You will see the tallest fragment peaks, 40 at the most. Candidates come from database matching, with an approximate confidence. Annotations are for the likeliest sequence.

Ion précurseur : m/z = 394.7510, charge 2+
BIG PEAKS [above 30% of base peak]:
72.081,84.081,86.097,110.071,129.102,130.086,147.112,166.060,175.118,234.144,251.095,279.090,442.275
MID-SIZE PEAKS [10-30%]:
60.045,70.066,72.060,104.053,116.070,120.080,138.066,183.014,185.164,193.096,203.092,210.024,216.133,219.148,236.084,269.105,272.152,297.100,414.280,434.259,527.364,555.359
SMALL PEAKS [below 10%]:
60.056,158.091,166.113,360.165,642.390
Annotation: 147.112 y1 +K, 234.144 y2 +S, 442.275 b4, 555.359 b5 +L, 642.390 b6 +S, 129.102 y1-H2O, 130.086 y1-NH3, 216.133 y2-H2O, 414.280 a4, 527.364 a5, 60.045 immonium S, 72.081 immonium V, 84.081 immonium K-NH3, 86.097 immonium L/I
Candidate sequences:
1. RVSVLSK (prob. 0.65)
2. TARLISK (prob. 0.30)
More than one sequence is compatible with the scan.

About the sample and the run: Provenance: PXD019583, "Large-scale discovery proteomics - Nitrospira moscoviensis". The sample derives from Nitrospira moscoviensis. Recorded for this sample: run type: fraction series; strain: M-1; genome: NZ_CP011801.1; material: cells; medium: NOB mineral salts medium with nitrite; setting: membrane bioreactor, steady state; extract: soluble protein fraction, high pH reversed-phase fractionated; fraction: high pH fraction 3. Digestion of the proteins employed trypsin. These spectra were measured on Q Exactive.